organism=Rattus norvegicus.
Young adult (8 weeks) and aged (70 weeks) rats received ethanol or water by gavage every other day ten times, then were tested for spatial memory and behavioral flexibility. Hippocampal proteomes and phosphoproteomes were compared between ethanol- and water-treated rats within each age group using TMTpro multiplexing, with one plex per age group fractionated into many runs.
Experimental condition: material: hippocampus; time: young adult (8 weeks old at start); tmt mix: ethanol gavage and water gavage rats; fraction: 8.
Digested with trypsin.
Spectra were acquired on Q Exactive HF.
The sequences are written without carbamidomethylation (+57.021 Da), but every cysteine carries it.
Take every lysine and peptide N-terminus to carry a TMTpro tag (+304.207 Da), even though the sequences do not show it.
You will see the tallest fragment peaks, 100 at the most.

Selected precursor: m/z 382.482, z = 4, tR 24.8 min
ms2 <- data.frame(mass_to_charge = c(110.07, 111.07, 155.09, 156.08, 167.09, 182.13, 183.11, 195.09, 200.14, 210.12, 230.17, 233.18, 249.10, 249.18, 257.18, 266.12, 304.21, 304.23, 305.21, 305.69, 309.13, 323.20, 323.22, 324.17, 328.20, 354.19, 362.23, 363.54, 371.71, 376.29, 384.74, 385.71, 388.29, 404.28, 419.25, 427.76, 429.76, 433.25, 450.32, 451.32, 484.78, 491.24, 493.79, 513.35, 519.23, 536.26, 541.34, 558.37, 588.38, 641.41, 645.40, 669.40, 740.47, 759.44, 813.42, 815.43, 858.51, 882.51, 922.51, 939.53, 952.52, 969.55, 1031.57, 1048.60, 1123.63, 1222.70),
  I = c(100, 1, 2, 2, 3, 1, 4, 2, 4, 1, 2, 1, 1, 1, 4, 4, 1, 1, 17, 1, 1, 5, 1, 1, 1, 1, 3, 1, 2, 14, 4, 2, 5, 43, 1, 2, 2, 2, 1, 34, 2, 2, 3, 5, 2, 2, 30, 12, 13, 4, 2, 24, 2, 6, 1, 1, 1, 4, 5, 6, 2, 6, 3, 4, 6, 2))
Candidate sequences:
  VHQVNGHK, firm, 99%
Modified residues: only the fixed ones
Molecular formula: C55[13C]14H113N17[15N]4O17
Bond coverage: 7 of 7
Order taken from the database: none
Peak assignments:
immonium H	110.07
int(GH-CO)	167.09
int(GH)	195.09
int(HQ)	266.12
cleaved tag	305.21
int(NGH)	309.13
y3^2	323.20
y4-NH3^2	371.71
a1	376.29
b4^2	384.74
b1	404.28
y5^2	429.76
b5-NH3^2	433.25
y1	451.32
y6^2	493.79
a2	513.35
b2	541.34
y2	588.38
a3	641.41
y3	645.40
b3	669.40
y4	759.44
y5	858.51
b5	882.51
b6-NH3	922.51
b6	939.53
y6-NH3	969.55
y7	1123.63